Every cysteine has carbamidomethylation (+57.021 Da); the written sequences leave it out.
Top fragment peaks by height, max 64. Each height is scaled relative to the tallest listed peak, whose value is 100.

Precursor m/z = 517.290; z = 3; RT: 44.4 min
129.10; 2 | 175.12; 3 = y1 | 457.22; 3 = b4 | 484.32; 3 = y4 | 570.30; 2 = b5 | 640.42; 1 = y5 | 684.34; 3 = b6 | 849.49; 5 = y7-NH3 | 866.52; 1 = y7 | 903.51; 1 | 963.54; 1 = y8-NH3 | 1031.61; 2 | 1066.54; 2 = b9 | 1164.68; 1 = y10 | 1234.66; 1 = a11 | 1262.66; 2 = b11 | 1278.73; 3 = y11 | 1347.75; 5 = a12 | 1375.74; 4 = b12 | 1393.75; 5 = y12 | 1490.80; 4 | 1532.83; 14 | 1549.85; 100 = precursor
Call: RDNALNPERPVLR, very high
Formula: C65H112N24O20; Intensity explained: 86%; Bond coverage: 10 of 12; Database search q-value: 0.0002; Stretches of unproven order: P7-E8, P10-V11

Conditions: Proteolytic enzyme: trypsin. The instrument used was Orbitrap Exploris 480.